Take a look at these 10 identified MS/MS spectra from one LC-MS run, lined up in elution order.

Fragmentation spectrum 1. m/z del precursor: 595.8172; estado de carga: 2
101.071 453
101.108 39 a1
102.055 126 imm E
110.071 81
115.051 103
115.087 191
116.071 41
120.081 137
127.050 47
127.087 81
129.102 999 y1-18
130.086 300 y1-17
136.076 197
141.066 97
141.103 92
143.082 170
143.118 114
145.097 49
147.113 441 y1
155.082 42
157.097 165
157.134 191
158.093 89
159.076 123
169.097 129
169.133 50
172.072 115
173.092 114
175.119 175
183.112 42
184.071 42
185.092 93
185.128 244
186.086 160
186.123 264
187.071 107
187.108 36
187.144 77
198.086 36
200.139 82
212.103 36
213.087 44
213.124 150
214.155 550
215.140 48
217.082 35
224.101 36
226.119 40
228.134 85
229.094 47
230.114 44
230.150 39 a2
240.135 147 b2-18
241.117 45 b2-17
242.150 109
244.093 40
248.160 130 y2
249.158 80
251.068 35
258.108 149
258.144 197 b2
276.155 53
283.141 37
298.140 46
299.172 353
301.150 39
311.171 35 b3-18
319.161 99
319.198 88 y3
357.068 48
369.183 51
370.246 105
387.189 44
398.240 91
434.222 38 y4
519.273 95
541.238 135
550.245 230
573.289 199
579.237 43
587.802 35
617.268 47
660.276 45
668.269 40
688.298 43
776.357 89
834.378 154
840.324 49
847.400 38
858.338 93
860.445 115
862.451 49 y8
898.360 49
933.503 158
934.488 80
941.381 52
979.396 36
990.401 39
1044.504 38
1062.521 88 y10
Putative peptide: KEASELVDATK [0.99]

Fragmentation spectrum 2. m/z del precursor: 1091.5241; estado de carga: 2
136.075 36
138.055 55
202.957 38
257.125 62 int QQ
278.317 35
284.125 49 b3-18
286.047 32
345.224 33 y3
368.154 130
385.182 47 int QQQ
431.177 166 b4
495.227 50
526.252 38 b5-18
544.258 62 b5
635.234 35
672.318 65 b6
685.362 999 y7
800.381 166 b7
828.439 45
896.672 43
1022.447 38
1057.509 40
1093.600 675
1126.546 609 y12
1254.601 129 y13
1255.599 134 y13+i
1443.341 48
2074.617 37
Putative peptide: ATEEIQQQQPSAADPGGELGR [0.90]

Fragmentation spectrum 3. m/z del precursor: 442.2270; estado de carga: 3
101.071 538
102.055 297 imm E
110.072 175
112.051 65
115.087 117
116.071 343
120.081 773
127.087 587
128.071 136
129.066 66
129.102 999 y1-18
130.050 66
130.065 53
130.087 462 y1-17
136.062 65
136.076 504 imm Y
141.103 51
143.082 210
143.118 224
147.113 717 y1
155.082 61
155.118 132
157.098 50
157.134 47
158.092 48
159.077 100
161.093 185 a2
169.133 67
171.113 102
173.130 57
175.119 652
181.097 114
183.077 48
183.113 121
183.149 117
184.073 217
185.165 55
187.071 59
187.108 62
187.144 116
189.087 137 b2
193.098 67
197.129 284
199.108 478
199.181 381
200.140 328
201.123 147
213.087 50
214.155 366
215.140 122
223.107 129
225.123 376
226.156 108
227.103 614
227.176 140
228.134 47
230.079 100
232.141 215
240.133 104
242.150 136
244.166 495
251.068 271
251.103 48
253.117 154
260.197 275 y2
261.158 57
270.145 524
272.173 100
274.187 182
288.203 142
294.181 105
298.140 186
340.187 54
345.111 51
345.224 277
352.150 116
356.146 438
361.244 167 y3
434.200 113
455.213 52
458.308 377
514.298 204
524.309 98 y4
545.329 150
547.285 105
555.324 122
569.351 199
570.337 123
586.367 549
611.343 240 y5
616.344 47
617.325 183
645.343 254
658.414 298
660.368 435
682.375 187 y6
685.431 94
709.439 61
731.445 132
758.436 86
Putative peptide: STPEEVASYTLK [0.90]

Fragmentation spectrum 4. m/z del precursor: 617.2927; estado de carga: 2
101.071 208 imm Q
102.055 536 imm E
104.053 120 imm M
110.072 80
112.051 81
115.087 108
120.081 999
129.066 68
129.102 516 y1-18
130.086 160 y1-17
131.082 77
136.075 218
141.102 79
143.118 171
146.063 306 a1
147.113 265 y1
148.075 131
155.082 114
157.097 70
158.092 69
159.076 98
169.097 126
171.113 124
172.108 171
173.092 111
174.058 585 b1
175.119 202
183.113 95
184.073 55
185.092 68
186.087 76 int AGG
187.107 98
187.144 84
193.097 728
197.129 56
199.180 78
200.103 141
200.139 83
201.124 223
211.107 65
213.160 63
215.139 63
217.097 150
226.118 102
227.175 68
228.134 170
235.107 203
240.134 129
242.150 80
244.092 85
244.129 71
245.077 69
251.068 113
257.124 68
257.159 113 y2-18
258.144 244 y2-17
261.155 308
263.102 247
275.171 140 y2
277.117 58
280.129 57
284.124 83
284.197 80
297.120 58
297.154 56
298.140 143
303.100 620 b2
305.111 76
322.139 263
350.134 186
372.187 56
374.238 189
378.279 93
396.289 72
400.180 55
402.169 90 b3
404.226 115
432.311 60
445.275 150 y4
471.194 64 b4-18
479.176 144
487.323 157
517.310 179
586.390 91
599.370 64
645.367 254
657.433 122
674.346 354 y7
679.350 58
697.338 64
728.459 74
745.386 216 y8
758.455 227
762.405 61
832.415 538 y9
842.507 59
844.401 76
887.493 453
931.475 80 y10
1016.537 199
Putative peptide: (+42.01)-MEVSAGGDGIQK [0.99]
Apparently also in the isolation window: FDENAAVIINK/2 at m/z 617.33, with y2 261.155, b2 263.102, y3 374.238, y4 487.323, y5 586.390, y6 657.433, y8 842.507

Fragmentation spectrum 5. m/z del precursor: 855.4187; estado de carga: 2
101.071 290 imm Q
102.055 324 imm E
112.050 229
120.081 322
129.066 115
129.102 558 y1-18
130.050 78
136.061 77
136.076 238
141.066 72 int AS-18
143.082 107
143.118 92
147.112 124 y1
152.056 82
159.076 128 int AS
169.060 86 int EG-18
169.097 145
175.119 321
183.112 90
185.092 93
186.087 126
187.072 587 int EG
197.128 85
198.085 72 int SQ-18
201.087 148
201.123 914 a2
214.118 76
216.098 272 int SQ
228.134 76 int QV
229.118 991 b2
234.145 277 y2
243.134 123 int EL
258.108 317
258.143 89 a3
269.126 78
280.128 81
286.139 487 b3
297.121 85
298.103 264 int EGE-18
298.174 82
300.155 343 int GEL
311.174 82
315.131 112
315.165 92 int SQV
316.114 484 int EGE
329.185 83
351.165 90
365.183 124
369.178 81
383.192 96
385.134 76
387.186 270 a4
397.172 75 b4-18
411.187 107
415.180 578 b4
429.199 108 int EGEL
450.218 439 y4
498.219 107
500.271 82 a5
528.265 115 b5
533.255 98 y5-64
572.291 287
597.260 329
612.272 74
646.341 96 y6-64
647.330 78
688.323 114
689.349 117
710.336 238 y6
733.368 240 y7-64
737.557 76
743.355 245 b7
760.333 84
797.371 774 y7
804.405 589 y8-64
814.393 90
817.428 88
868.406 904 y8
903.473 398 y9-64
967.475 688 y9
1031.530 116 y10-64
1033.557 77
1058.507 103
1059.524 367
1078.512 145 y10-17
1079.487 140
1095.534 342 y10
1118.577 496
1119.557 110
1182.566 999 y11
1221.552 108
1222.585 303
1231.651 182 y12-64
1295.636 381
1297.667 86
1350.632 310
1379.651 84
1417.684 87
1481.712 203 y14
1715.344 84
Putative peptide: VEGELSQVASLM(+15.99)SESK [0.99]

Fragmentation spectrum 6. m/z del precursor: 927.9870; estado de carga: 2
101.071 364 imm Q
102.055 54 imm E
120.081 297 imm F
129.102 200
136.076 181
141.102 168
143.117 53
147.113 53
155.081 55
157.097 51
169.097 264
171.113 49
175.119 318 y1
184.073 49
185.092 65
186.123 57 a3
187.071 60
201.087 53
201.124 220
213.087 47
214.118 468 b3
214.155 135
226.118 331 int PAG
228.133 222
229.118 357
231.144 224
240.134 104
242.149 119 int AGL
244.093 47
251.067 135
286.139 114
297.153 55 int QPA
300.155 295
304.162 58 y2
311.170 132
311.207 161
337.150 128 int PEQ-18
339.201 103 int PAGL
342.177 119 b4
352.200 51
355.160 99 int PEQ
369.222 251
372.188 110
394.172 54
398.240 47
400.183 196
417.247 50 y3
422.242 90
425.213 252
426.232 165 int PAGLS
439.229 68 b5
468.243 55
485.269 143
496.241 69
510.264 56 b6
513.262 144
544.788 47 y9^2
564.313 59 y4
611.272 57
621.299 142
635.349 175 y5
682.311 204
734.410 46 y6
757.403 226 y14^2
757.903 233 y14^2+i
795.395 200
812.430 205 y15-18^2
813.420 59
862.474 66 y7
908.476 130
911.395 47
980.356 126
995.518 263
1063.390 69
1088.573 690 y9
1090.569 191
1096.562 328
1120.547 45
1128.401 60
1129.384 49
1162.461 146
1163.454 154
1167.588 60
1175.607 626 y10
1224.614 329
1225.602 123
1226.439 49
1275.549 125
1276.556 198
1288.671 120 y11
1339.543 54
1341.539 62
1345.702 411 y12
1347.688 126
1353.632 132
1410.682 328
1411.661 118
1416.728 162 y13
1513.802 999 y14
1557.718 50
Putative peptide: GGVQPAGLSPEQVAFLER [0.99]

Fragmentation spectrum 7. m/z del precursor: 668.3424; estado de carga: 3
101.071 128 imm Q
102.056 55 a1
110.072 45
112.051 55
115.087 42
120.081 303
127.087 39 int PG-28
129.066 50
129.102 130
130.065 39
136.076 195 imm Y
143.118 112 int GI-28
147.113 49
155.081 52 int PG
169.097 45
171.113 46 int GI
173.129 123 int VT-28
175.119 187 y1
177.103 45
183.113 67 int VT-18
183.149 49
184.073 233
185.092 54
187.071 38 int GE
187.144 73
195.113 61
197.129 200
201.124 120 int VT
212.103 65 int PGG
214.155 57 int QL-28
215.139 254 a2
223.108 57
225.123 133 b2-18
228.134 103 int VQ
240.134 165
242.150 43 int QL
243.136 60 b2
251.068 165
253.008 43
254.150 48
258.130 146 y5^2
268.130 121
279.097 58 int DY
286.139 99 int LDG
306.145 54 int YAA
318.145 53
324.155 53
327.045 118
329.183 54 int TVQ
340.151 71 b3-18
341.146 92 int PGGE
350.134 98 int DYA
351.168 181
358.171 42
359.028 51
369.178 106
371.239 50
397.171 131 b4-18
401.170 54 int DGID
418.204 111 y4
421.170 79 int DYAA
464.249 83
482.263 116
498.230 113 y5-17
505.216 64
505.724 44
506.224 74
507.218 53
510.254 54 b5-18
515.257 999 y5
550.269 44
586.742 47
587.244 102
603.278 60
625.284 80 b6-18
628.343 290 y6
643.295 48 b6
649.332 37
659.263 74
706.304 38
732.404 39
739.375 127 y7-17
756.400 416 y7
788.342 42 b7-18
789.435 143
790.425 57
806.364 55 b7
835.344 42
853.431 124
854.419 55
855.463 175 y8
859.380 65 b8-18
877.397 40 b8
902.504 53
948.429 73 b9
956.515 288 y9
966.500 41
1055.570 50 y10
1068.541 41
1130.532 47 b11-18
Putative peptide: ELDGIDYAAVTVQLPGGER [0.99]

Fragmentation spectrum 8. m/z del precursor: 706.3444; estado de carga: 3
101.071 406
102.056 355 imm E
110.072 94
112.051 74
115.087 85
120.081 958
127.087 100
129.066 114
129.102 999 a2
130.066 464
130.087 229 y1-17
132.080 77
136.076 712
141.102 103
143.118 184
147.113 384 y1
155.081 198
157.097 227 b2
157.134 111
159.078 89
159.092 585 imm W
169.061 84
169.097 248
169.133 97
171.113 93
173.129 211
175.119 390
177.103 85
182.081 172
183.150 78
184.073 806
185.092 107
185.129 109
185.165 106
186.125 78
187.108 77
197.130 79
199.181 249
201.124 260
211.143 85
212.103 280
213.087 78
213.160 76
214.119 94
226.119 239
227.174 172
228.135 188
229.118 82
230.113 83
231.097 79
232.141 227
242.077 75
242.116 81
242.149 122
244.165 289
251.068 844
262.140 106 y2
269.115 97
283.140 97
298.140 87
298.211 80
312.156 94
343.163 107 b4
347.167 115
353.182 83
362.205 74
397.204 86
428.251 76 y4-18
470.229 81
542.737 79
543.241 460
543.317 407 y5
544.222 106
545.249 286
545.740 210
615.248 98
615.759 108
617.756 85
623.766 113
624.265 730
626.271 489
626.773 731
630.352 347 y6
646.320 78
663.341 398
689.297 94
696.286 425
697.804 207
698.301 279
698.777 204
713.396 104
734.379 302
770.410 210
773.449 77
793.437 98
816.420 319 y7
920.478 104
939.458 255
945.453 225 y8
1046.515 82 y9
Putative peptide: GVEGIVNGMDVTEWSPALDK [0.90]

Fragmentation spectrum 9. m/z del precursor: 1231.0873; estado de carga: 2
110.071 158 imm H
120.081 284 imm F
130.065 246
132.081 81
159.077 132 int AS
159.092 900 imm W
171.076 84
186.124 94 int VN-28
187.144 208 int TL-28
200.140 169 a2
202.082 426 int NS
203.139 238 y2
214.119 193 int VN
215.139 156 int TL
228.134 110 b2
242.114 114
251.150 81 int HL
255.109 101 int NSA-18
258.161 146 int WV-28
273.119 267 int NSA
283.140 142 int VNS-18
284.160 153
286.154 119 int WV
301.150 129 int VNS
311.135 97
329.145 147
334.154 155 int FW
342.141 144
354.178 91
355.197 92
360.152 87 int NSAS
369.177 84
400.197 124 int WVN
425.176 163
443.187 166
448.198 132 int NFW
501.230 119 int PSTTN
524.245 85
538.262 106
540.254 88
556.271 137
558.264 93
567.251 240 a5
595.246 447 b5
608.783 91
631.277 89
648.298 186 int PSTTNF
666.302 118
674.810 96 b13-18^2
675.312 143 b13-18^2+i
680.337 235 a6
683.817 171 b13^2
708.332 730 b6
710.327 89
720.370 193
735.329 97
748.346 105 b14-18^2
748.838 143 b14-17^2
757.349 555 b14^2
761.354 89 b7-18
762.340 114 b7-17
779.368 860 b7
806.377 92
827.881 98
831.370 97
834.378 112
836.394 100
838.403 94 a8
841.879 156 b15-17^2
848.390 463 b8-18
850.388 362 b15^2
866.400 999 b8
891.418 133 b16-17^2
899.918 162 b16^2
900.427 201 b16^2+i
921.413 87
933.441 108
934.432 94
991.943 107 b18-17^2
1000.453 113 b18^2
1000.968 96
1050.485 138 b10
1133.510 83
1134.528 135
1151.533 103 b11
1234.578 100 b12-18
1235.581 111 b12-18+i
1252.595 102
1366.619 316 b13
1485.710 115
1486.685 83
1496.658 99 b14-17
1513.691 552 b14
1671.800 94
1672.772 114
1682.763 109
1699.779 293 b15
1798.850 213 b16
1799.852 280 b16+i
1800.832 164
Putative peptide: NLDDHLASPSTTNFWVNSASTLA [0.99]

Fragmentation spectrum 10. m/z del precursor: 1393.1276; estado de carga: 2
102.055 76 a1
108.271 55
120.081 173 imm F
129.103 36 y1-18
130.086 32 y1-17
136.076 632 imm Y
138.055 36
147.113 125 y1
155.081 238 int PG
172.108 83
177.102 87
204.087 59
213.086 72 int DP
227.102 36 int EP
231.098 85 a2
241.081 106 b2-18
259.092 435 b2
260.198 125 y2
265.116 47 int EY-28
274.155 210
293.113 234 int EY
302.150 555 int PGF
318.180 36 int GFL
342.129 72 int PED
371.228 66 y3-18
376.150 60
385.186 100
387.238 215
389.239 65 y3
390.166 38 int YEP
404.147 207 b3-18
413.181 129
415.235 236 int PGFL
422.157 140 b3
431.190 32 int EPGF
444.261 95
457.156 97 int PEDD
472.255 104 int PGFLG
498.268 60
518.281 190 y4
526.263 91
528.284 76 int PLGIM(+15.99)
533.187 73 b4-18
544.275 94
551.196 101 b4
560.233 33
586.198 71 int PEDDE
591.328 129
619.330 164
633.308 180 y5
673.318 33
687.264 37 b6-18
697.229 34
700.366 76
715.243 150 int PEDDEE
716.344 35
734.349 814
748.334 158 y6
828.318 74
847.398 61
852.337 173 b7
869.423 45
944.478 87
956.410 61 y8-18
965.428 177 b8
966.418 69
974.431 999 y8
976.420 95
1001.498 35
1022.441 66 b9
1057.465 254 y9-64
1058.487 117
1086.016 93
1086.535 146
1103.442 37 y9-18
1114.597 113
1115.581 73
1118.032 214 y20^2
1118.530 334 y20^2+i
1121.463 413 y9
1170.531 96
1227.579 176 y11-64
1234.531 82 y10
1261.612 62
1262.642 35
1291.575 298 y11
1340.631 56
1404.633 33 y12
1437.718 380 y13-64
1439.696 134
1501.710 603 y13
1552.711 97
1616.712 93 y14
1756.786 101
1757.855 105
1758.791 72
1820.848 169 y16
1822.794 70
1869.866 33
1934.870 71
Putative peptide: EEYEPGFLGFDPLGIM(+15.99)PEDDEELK [0.99]

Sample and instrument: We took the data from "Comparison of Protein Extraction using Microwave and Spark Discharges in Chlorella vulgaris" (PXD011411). Species of origin: Chlorella vulgaris. The sample: material: whole cells; treatment: spark discharge; extract: pellet; time: directly processed. The digest was prepared with trypsin. Instrument: Q Exactive (fragmentation by HCD).